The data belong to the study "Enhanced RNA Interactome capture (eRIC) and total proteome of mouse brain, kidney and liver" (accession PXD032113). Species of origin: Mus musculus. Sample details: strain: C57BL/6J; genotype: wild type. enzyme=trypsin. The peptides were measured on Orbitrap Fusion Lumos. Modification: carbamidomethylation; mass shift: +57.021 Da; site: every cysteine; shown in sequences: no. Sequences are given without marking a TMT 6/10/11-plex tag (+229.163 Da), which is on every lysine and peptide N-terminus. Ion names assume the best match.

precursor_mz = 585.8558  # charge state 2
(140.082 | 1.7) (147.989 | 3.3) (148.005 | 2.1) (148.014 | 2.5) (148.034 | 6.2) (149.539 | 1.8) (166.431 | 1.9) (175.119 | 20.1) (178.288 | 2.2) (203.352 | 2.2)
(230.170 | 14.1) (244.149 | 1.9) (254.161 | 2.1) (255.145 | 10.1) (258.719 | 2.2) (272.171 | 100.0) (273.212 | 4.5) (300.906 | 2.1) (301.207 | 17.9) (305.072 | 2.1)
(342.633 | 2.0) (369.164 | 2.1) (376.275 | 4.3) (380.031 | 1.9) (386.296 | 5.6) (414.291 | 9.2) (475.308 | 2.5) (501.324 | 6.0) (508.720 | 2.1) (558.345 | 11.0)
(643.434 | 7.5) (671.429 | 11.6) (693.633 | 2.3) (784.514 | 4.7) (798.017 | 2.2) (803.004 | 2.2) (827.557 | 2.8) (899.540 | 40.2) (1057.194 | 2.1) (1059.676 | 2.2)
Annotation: y1 (175.119), y2 (272.171), b1 (301.207), b2 (414.291), b3 (501.324), b4 (558.345), b5 (671.429), b6 (784.514), b7 (899.540), y2-H2O (254.161), y2-NH3 (255.145), a1 (273.212), a2 (386.296), a5 (643.434), tag ion (230.170)
Leading candidate: AISGILDPR
P(correct): 99%
Chemical formula: C49[13C]4H92N13[15N]O15 | Calculated monoisotopic mass: 1169.6971 Da | Bonds covered: 8 of 8 | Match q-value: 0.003 | Source protein: Microtubule-actin cross-linking factor 1, isoforms 1/2/3/4 (Macf1, Q9QXZ0) | Location: 2359-2367 | Protein's organism: Mus musculus | Neutral mass: 1169.697 Da | Residues whose order the peaks leave open: none